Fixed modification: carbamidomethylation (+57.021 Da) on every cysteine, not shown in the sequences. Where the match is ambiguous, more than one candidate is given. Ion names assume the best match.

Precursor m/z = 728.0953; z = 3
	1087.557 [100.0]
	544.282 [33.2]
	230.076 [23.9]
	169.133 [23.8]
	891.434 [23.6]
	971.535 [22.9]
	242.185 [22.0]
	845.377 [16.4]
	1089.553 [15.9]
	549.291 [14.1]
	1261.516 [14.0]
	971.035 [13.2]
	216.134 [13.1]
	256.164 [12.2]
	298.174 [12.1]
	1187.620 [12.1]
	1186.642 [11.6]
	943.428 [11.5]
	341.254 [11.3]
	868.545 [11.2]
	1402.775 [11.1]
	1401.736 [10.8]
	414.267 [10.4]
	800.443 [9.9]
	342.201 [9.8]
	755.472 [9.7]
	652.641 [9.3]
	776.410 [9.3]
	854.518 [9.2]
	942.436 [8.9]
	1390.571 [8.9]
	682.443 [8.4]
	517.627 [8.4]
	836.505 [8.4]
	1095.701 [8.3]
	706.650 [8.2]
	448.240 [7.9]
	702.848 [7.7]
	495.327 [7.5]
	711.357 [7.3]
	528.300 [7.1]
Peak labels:
y4	448.240
y5	549.291
y7	776.410
y8	891.434
y10	1087.557
y10^2	544.282
y11	1186.642
y13	1401.736
y15^2	800.443
y18^2	971.035
b2	242.185
b3	341.254
b6	682.443
b8	868.545
b10	1095.701
internal-SK	216.134
internal-VEI	342.201
internal-VVSK	414.267
y18^2 M+1	971.535
Suggested sequence: LKVEIVVSKVPVDQVTETAK
Estimated confidence: firm, 99%
Matched intensity: 58%
Cleavages seen: 12 of 19
From protein: Nitrogen-regulated PII-like regulator protein (BATR1942_16175, A0ABM5M1R3)
Residues: 63-82
Species: Bacillus atrophaeus
Precursor neutral mass: 2181.264 Da

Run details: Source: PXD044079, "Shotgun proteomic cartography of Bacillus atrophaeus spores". The sample material stems from Bacillus atrophaeus ATCC 9372. Experimental condition: strain: ATCC 9372; material: spores; extract: SDS-PAGE single band, trypsin digest. The enzyme used for digestion was trypsin. Tandem mass spectra were obtained on Q Exactive HF.